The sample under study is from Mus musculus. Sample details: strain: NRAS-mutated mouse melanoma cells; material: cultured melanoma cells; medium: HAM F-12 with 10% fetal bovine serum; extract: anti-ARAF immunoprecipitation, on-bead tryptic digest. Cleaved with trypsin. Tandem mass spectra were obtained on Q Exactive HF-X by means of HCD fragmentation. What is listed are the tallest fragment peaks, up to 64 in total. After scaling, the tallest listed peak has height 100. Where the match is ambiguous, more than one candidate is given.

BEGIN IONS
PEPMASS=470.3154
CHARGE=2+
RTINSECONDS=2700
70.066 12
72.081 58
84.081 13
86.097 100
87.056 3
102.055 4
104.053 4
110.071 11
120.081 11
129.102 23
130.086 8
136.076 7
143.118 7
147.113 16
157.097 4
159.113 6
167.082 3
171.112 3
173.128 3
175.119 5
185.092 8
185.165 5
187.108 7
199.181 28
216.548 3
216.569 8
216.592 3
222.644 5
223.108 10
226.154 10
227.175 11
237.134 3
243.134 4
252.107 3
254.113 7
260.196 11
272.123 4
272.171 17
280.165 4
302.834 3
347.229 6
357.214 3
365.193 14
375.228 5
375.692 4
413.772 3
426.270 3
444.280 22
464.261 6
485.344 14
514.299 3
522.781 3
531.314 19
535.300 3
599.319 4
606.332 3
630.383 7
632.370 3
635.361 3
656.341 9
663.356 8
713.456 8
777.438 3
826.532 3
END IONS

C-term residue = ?
K (lysine).

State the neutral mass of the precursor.
A neutral mass of 938.616 Da follows from (m/z − 1.00728) × 2.

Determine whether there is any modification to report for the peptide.
The answer is no.

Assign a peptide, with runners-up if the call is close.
{"ILEVPKLK": "98%"}

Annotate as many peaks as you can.
* 86.097 = imm(L/I)
* 72.081 = imm(V)
* 199.181 = a2
* 129.102 = y1-H2O
* 147.113 = y1
* 485.344 = y4
* 84.081 = imm(K-NH3)
* 70.066 = imm(P)
* 260.196 = y2
* 227.175 = b2
* 226.154 = internal PK
* 130.086 = y1-NH3
* 713.456 = y6
* 243.134 = internal LE
* 102.055 = imm(E)
* 826.532 = y7
* 413.772 = y7 2+
Probable second peptide in the scan: LNHVAAGLVSPSLK/3 at m/z 469.28, with y3 347.229, b3 365.193, y4 444.280, b4 464.261, y5 531.314, b5 535.300, b6 606.332, y6 630.383, b7 663.356